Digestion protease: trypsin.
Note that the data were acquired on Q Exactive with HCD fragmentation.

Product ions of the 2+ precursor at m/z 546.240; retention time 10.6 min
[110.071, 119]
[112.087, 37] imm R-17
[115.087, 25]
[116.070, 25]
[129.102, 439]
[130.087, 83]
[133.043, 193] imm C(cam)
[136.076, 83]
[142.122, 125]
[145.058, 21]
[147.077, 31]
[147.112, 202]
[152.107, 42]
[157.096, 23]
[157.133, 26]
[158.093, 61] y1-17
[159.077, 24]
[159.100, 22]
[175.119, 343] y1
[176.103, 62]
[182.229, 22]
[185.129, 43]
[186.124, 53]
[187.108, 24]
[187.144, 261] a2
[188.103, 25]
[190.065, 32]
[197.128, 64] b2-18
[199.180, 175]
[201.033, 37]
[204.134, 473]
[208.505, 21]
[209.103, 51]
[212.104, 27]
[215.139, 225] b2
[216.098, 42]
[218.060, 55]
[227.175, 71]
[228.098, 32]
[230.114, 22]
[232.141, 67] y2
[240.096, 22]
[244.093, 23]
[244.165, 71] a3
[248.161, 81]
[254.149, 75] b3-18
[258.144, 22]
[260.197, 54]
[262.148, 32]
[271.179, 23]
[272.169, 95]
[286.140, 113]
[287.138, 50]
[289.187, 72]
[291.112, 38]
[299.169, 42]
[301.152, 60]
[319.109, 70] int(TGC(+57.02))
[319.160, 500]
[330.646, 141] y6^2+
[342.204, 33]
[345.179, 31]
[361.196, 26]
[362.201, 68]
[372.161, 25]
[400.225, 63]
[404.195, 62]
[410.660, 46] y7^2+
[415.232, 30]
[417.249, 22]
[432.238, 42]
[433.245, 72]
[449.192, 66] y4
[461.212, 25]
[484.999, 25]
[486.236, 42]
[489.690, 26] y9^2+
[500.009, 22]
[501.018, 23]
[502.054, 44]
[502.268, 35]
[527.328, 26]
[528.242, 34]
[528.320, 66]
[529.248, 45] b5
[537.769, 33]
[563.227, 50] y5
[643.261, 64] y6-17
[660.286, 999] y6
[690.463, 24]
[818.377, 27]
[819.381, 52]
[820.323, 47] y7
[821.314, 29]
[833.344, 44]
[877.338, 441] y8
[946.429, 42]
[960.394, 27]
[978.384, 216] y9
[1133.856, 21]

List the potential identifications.
ITGC(+57.02)PNGC(+57.02)GR (high)

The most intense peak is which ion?
m/z 660.286 = y6; the last 6 residues (PNGCGR), charge 1+.

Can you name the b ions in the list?
b2 and b5.

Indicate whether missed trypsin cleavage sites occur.
No.